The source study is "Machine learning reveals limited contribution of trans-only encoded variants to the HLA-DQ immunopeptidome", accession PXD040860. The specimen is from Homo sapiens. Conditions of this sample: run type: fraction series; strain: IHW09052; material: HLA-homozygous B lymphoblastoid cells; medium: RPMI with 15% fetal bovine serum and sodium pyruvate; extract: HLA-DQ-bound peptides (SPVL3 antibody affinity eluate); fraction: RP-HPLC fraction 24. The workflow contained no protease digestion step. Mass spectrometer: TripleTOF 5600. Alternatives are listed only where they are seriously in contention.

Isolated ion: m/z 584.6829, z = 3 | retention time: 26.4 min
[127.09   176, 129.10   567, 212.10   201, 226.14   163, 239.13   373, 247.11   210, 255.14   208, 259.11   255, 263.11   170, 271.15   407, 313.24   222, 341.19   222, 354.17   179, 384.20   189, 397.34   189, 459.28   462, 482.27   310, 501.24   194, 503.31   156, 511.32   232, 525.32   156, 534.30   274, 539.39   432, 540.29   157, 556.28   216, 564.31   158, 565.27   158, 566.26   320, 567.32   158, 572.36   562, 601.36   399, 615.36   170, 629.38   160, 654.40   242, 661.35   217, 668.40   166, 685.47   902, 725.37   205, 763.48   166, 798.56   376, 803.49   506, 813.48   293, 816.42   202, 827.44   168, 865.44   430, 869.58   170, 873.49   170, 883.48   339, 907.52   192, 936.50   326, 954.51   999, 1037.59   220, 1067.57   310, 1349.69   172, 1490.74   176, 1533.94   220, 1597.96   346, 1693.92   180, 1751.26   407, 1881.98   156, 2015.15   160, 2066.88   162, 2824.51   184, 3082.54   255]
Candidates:
* GPGAAKSGVGTALLLKLAQ (prob. 90%)
PTMs: none; Precursor mass error: -2.1 ppm; Protein match: Transferrin receptor protein 1 (TFRC, P02786); Residues: 413-431; Taxon: Homo sapiens; Observed mass: 1751.027 Da; Order taken from the database: G1-P2, A4-K6, S7-T11, L14-A18
Labelled peaks:
127.09: a2
212.10: b3
482.27: b6
534.30: b13++
685.47: y6
803.49: b18++
865.44: b11-H2O
869.58: y8
883.48: b11
936.50: b12-H2O
954.51: b12
1067.57: b13
1597.96: y17